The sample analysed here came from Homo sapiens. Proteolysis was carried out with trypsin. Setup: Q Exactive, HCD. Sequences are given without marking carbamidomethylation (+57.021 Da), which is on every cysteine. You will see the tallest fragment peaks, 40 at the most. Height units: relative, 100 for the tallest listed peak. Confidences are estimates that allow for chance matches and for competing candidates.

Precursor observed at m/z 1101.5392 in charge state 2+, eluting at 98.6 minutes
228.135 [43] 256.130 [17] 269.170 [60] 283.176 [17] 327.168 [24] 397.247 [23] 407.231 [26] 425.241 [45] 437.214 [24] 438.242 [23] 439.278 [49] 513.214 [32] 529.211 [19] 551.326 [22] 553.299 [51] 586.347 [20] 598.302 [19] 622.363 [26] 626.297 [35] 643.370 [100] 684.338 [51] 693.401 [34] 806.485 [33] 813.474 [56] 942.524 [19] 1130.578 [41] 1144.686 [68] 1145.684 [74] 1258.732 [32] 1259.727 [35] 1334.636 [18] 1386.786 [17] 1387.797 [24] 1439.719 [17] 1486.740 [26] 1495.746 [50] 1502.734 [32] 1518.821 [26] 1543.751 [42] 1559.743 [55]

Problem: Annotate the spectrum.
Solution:
269.170: y2+ +NK(+8.01)
439.278: y4+ +GI
586.347: y5+ +F
643.370: y6+ +G
813.474: y8+ +GI
942.524: y9+ +E
1130.578: y11+ +GM
1334.636: y13+ +GM(+15.99)
1502.734: y15+ +PA
1559.743: y16+ +G
228.135: b3+ +GIG
1495.746: y16-CH4SO+
513.214: b6-NH3+
626.297: b7-NH3+

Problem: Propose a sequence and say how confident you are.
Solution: GIGMGNIGPAGM(+15.99)GMEGIGFGINK(+8.01) - 0.98